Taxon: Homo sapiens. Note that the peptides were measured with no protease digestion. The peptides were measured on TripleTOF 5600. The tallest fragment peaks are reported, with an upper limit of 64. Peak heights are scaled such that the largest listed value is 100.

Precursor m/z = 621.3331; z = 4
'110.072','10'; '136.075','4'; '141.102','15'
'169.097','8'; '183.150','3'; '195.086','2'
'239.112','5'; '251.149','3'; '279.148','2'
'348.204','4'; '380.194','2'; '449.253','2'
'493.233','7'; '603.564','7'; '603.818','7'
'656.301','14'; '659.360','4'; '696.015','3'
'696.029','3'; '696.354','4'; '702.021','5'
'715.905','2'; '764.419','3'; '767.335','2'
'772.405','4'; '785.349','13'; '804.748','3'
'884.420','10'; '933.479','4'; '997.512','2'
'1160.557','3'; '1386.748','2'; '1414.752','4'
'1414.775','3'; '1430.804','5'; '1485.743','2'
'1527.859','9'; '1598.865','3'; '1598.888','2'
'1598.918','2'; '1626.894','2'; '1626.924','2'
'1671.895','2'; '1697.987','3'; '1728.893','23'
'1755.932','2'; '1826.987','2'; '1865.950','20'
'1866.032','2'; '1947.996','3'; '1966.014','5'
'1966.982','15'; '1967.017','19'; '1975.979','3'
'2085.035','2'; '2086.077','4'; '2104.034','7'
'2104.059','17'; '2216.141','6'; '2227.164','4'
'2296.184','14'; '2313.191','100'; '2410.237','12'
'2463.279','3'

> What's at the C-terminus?
S = serine.

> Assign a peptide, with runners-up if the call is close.
APPIHTHGLIREYIVEYSRSGS
Probability: 99%
Alternative assignments: none close

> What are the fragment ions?
m/z 110.072: immonium H
m/z 136.075: immonium Y
m/z 141.102: a2
m/z 169.097: b2
m/z 195.086: y4-17^2+
m/z 239.112: int HT
m/z 251.149: int IH
m/z 348.204: int PIH
m/z 449.253: int PIHT
m/z 493.233: y5
m/z 603.564: y21^4+
m/z 603.818: y21^4+ isotope
m/z 656.301: y6
m/z 702.021: y18^3+
m/z 767.335: y7-18
m/z 785.349: y7
m/z 884.420: y8
m/z 933.479: y16^2+
m/z 997.512: y9
m/z 1160.557: y10
m/z 1598.888: b14
m/z 1671.895: y14
m/z 1697.987: b15
m/z 1728.893: y15
m/z 1826.987: b16
m/z 1865.950: y16
m/z 1966.982: y17
m/z 2086.077: y18-18
m/z 2104.059: y18
m/z 2216.141: b19-17
m/z 2296.184: y20-18